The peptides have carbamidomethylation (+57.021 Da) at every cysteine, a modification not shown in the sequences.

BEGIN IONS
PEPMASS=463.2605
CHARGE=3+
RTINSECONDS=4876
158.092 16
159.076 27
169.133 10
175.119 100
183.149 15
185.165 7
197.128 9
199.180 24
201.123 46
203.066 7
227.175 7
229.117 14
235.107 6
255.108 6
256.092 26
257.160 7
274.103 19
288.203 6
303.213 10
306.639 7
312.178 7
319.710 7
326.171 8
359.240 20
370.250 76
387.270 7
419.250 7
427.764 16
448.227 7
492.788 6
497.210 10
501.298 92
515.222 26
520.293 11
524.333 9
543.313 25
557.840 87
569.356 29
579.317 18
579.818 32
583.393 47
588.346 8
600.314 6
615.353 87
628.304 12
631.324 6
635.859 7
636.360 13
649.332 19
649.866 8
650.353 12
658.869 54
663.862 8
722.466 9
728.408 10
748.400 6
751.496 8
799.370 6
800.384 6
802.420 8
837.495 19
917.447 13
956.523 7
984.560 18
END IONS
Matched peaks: 175.119 y1, 387.270 y3, 583.393 y5, 370.250 y6++, 427.764 y7++, 501.298 y8++, 557.840 y9++, 615.353 y10++, 658.869 y11++, 159.076 b2, 274.103 b3, 158.092 y1-NH3, 257.160 y2-NH3, 722.466 y6-NH3, 837.495 y7-NH3, 419.250 y7-NH3++, 984.560 y8-NH3, 492.788 y8-NH3++, 649.866 y11-H2O++, 650.353 y11-NH3++, 256.092 b3-H2O, 169.133 int PV-CO, 197.128 int PV, 201.123 int DI-CO, 203.066 int SD, 229.117 int DI
Putative peptide: ASDIFDRPVLVR
Estimated confidence: confident
PTMs: none
Explained intensity: 65%
Bond coverage: 9 of 11
Precursor neutral mass: 1386.760 Da
Stretches of unproven order: P8-V9, L10-V11

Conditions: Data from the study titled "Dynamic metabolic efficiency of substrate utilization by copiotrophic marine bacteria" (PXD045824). The study's record names Alteromonas macleodii and Ruegeria pomeroyi DSS-3. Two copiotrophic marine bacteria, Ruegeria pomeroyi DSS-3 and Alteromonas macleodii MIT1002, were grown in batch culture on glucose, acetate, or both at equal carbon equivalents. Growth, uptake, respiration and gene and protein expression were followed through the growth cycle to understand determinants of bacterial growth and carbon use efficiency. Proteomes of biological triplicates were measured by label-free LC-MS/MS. Experimental condition: strain: DSS-3; material: cells; medium: glucose + acetate. Protease for the digest: trypsin. Data acquired on Orbitrap Fusion.